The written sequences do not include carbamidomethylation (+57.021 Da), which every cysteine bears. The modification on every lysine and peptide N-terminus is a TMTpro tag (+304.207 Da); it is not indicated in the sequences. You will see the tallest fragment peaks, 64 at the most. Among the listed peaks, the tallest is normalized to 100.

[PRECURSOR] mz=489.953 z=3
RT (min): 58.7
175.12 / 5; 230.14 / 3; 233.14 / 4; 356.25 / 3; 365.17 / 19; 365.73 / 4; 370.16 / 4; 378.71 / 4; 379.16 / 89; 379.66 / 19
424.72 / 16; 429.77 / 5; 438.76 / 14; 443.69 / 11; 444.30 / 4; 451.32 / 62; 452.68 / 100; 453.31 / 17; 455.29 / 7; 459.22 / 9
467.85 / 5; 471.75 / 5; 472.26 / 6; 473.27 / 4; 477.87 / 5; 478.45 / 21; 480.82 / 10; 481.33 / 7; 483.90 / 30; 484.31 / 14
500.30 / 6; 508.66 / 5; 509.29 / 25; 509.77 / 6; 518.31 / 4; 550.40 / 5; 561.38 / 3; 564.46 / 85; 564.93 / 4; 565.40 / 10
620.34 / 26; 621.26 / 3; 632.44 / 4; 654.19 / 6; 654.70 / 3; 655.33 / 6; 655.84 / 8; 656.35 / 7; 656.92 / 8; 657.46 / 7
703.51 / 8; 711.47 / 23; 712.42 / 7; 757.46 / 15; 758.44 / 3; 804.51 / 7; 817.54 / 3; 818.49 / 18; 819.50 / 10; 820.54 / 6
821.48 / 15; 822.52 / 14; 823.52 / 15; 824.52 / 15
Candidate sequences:
  EADHFLK | 98%
Modifications: only the fixed ones
Formula: C55[13C]14H108N12[15N]4O18
Monoisotopic mass: 1466.8379 Da
Intensity explained: 50%
Bonds covered: 4 of 6
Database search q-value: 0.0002
Species: Streptomyces formicae
Peak annotations:
  356.25 y3++
  379.16 b4++
  424.72 y4++
  451.32 y1
  452.68 b5++
  484.31 parent-H2O+++
  564.46 y2
  620.34 b3
  621.26 b3 iso1
  711.47 y3
  712.42 y3 iso1
  757.46 b4
  758.44 b4 iso1

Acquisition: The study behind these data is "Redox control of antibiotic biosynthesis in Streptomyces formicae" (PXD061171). Source organism: Streptomyces formicae. Sample details: material: whole-cell biomass; medium: SFM agar; time: 5 days growth. Proteins were proteolysed with trypsin. Setup: Orbitrap Eclipse, CID. MS2 resolution: low (0.5 m/z tolerance).